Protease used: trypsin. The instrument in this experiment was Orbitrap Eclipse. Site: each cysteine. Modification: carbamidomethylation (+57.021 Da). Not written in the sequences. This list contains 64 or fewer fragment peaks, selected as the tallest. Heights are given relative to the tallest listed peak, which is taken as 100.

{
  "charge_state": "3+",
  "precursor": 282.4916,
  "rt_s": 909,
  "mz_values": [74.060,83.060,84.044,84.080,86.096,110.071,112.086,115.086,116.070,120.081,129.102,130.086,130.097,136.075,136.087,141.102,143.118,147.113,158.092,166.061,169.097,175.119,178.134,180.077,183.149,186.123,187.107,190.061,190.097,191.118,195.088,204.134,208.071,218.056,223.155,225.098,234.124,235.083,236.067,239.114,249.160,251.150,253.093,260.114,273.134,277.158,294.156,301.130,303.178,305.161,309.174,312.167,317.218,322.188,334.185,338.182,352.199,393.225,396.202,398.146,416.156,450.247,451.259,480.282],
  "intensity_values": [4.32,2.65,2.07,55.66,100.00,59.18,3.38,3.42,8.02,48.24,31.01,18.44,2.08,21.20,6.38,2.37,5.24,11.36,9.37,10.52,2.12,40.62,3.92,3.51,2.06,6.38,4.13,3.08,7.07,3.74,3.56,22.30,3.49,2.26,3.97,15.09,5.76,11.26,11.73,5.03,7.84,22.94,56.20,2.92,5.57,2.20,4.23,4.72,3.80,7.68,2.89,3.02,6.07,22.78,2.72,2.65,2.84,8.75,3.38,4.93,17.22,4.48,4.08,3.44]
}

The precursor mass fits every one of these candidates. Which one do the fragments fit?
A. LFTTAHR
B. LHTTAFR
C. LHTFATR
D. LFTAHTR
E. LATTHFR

Choice B, LHTTAFR.

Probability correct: 0.95
Marked peaks:
74.060: imm. T
86.096: imm. L/I
110.071: imm. H
112.086: imm. R-NH3
120.081: imm. F
158.092: y1-NH3
175.119: y1
223.155: a2
239.114: internal HT
251.150: b2
305.161: y2-NH3
322.188: y2
334.185: b3-H2O
352.199: b3
393.225: y3